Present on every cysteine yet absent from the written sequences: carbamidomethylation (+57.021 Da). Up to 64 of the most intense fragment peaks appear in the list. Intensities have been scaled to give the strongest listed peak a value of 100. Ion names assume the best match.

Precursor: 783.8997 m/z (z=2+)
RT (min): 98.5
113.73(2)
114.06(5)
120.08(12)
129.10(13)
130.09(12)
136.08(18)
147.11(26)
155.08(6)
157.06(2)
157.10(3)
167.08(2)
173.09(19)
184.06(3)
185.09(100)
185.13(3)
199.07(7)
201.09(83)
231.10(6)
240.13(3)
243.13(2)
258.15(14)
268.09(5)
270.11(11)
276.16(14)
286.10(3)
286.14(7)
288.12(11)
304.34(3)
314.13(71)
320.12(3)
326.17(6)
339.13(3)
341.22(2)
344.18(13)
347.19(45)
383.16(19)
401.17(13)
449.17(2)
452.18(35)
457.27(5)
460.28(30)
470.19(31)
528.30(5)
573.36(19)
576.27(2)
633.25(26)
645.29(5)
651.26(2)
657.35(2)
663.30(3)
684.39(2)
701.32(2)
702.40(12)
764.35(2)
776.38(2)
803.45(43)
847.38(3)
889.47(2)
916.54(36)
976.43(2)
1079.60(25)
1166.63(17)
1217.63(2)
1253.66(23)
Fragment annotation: 147.11 is y1+; 276.16 is y2+; 347.19 is y3+; 460.28 is y4+; 573.36 is y5+; 702.40 is y6+; 803.45 is y7+; 916.54 is y8+; 1079.60 is y9+; 1166.63 is y10+; 1253.66 is y11+; 114.06 is b1+; 185.09 is b2+; 314.13 is b3+; 401.17 is b4+; 651.26 is b6+; 764.35 is b7+; 129.10 is y1-H2O+; 130.09 is y1-NH3+; 258.15 is y2-H2O+; 684.39 is y6-H2O+; 167.08 is b2-H2O+; 383.16 is b4-H2O+; 470.19 is b5-H2O+; 633.25 is b6-H2O+; 847.38 is b8-H2O+; 976.43 is b9-H2O+; 157.10 is a2+; 286.14 is a3+; 173.09 is internal-AE-CO; 185.13 is internal-LA; 201.09 is internal-AE; 231.10 is internal-TE; 243.13 is internal-EL; 270.11 is internal-AES-H2O; 288.12 is internal-AES; 326.17 is internal-LTE-H2O; 344.18 is internal-LTE; 457.27 is internal-LTEL; 136.08 is imm(Y)
Top hit: (ac)-AAESSYLTELLAEK
Confidence in the match: 0.99
Monoisotopic mass: 1565.7825 Da
Cleavages seen: 13 of 13
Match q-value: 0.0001
Measured neutral mass: 1565.785 Da
Order taken from the database: none

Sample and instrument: The protease here was trypsin. Instrument for these spectra: Q Exactive.